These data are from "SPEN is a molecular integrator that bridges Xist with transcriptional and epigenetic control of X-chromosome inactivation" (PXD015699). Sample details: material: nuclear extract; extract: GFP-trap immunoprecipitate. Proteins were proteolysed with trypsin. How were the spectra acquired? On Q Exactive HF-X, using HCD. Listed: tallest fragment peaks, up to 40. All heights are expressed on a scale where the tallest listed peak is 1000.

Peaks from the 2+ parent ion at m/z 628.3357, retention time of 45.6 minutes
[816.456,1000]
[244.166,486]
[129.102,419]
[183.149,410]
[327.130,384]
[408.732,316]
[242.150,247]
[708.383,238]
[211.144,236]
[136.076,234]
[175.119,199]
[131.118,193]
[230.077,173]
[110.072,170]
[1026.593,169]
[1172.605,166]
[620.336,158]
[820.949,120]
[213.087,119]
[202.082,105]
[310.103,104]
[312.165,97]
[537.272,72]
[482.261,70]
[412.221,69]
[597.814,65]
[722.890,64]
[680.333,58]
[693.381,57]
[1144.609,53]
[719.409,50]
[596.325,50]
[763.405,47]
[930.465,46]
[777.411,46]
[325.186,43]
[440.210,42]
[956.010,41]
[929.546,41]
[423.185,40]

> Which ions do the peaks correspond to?
816.456 -> y8 | 183.149 -> PL-CO internal | 327.130 -> b3 | 408.732 -> y8(2+) | 211.144 -> PL internal | 175.119 -> y1 | 230.077 -> b2 | 1026.593 -> y10 | 620.336 -> y6 | 213.087 -> DP internal | 202.082 -> a2 | 310.103 -> b3-NH3 | 537.272 -> b5 | 412.221 -> a4 | 719.409 -> y7 | 440.210 -> b4 | 929.546 -> y9 | 423.185 -> b4-NH3

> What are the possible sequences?
NDPLPVSTVGTR
Probability correct: 0.99